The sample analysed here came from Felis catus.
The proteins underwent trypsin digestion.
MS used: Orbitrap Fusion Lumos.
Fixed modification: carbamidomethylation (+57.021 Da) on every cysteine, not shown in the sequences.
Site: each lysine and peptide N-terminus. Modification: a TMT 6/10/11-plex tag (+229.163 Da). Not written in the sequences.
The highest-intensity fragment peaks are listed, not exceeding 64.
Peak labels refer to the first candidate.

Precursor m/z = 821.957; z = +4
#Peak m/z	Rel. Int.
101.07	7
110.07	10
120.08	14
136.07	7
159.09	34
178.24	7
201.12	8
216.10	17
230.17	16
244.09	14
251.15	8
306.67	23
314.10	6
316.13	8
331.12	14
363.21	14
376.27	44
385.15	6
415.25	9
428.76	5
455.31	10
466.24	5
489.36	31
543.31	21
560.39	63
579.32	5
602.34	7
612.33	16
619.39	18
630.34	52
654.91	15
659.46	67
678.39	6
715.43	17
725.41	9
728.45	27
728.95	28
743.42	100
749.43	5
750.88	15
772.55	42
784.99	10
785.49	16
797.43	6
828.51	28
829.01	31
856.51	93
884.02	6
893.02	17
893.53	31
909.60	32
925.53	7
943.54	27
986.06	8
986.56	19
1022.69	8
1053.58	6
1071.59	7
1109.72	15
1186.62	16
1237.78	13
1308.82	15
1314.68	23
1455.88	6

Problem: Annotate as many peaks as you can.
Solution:
* 101.07 = Q immonium
* 110.07 = H immonium
* 120.08 = F immonium
* 159.09 = W immonium
* 201.12 = SL internal
* 216.10 = QS internal
* 230.17 = tag ion
* 244.09 = QD internal
* 251.15 = LH internal
* 316.13 = WE internal
* 331.12 = SQD internal
* 376.27 = y(1)
* 415.25 = b(2)
* 455.31 = y(6)^2
* 489.36 = y(2)
* 543.31 = b(3)
* 560.39 = y(3)
* 602.34 = a(4)
* 612.33 = b(4)-18
* 619.39 = y(10)^2
* 630.34 = b(4)
* 654.91 = y(11)^2
* 659.46 = y(4)
* 715.43 = a(5)
* 725.41 = b(5)-18
* 728.45 = y(12)^2
* 728.95 = y(12)^2 iso1
* 743.42 = b(5)
* 772.55 = y(5)
* 784.99 = y(13)^2
* 785.49 = y(13)^2 iso1
* 828.51 = y(14)^2
* 829.01 = y(14)^2 iso1
* 856.51 = b(6)
* 884.02 = y(15)-18^2
* 893.02 = y(15)^2
* 893.53 = y(15)^2 iso1
* 909.60 = y(6)
* 925.53 = b(7)-18
* 943.54 = b(7)
* 986.06 = y(16)^2
* 1022.69 = y(7)
* 1053.58 = b(8)-18
* 1071.59 = b(8)
* 1109.72 = y(8)
* 1186.62 = b(9)
* 1237.78 = y(10)
* 1308.82 = y(11)
* 1314.68 = b(10)
* 1455.88 = y(12)

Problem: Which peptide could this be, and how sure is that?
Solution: GQQSLLSQDQWESLFAGASLHLVALK
Posterior probability: 99%

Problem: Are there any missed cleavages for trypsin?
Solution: Zero missed sites.

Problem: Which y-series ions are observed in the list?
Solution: y1, y2, y3, y4, y5, y6, y7, y8, y10, y11, y12, y13, y14, y15 and y16.